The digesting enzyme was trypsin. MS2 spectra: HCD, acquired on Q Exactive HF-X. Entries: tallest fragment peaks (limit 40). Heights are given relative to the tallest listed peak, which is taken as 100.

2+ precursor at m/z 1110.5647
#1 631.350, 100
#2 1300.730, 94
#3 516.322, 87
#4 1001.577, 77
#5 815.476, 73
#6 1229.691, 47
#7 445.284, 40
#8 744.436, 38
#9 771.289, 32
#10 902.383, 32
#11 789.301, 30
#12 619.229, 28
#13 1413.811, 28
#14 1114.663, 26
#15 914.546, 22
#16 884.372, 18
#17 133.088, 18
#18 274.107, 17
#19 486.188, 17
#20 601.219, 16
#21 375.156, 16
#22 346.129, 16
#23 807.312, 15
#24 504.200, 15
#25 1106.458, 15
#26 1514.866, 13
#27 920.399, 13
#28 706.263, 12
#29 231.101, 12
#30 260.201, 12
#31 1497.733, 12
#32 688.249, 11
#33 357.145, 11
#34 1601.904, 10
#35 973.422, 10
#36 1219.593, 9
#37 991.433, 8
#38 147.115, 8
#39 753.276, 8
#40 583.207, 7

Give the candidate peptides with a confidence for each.
SGETEDSTIADISVALN(+0.98)AGQIK
Confidence: firm

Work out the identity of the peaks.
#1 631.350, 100 [y6]
#2 1300.730, 94 [y13]
#3 516.322, 87 [y5]
#4 1001.577, 77 [y10]
#5 815.476, 73 [y8]
#6 1229.691, 47 [y12]
#7 445.284, 40 [y4]
#8 744.436, 38 [y7]
#9 771.289, 32 [n/a]
#10 902.383, 32 [b9-H2O]
#11 789.301, 30 [b8-H2O]
#12 619.229, 28 [b6]
#13 1413.811, 28 [y14]
#14 1114.663, 26 [y11]
#15 914.546, 22 [y9]
#16 884.372, 18 [n/a]
#17 133.088, 18 [n/a]
#18 274.107, 17 [b3]
#19 486.188, 17 [b5-H2O]
#20 601.219, 16 [b6-H2O]
#21 375.156, 16 [b4]
#22 346.129, 16 [internal TED]
#23 807.312, 15 [b8]
#24 504.200, 15 [b5]
#25 1106.458, 15 [b11]
#26 1514.866, 13 [y15]
#27 920.399, 13 [b9]
#28 706.263, 12 [b7]
#29 231.101, 12 [internal ET]
#30 260.201, 12 [y2]
#31 1497.733, 12 [n/a]
#32 688.249, 11 [b7-H2O]
#33 357.145, 11 [b4-H2O]
#34 1601.904, 10 [y16]
#35 973.422, 10 [b10-H2O]
#36 1219.593, 9 [n/a]
#37 991.433, 8 [b10]
#38 147.115, 8 [y1]
#39 753.276, 8 [n/a]
#40 583.207, 7 [n/a]